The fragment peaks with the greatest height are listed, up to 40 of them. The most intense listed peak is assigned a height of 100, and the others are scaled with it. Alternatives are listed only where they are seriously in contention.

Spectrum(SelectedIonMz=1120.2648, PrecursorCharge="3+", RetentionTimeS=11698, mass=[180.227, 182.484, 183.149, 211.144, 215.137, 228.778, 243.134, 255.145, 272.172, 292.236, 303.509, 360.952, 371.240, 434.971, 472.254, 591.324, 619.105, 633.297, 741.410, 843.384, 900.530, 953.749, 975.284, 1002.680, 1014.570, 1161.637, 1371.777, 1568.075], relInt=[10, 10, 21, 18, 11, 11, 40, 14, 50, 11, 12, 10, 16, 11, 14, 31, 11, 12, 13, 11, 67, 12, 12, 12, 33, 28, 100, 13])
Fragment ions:
272.172: y2
371.240: y3
591.324: y5
900.530: y8
1014.570: y9
1161.637: y10
1371.777: y12
243.134: b2
255.145: y2-NH3
215.137: a2
183.149: int PI-CO
211.144: int PI
472.254: int PLFN
Possible identities: {"LELFSPILESFAQQAGQQPLFNPVLGYVPR": 0.90}
PTMs: none
Calculated monoisotopic mass: 3357.7761 Da
Error: -1.1 ppm
Share of listed intensity explained: 72%
Backbone bonds with an ion: 8 of 29
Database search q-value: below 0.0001
Source protein: Polysulfide reductase, subunit A, putative (CT0496, Q8KF36)
Position in protein: 752-781
Precursor neutral mass: 3357.773 Da
Residues whose order the peaks leave open: L1-E2, L3-Q18, P19-L20, P23-L25, G26-Y27, P29-R30

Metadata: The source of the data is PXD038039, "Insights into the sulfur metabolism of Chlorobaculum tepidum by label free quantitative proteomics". The biological source of the sample is Chlorobaculum tepidum TLS. Sample details: material: whole cell lysate; time: 40 hours post incubation. The digest was prepared with trypsin. The peptide ions were fragmented by HCD.